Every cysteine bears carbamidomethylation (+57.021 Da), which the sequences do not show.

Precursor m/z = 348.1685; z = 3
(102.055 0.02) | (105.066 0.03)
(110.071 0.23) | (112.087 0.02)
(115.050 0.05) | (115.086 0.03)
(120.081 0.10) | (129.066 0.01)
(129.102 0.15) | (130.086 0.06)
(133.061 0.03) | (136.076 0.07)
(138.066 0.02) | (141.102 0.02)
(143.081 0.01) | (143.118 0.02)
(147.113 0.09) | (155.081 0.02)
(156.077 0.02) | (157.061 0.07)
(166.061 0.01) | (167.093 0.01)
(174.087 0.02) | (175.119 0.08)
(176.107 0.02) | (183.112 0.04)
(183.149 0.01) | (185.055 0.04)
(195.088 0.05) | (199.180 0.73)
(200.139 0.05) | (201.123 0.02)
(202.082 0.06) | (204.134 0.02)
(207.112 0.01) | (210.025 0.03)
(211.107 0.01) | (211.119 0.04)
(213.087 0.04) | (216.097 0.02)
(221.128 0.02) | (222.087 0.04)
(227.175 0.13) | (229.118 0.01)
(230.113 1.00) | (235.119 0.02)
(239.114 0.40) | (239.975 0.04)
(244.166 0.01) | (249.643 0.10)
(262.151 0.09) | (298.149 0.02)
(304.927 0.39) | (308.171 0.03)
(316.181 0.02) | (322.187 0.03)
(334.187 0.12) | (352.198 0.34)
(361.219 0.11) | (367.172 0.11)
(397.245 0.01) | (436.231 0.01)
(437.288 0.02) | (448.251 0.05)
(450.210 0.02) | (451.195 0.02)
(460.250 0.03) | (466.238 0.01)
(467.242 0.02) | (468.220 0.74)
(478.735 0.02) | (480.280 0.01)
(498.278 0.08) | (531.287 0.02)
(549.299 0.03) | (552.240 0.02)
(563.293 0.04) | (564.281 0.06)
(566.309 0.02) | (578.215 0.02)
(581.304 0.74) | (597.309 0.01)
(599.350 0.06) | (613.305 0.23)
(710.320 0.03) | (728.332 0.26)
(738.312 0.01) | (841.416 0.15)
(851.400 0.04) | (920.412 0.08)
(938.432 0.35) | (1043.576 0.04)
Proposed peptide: SNLDDHVSR, 0.99
Calculated monoisotopic mass: 1041.4839 Da
Share of listed intensity explained: 22%
Backbone bonds with an ion: 7 of 8
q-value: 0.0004
Source protein: Zinc finger CCCH domain-containing protein 25 isoform X1 (LOC104230328, A0A1U7WN77)
Residues the ladder does not order: S1-N2
Fragment assignments: y(1) (175.12); y(2) (262.15); y(3) (361.22); y(4) (498.28); y(4)²⁺ (249.64); y(5) (613.31); y(6) (728.33); y(7) (841.42); b(2) (202.08); y(5)-H2O²⁺ (298.15); y(6)-H2O (710.32); y(8)-NH3 (938.43); b(2)-NH3 (185.06); a(2) (174.09); imm(H) (110.07); imm(R-NH3) (112.09)

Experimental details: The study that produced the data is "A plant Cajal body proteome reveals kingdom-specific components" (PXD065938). This one is from Nicotiana benthamiana. The sample: material: leaf nuclear fractions and isolated Cajal bodies; extract: fluorescence-activated sorted nuclei and particles, crosslink reversed; method: label-free, Orbitrap Exploris 480, top20 HCD; pooled peak list. The protein sample was treated with trypsin for digestion. Fragment peaks have been charge-reduced to 1+ wherever their charge could be determined.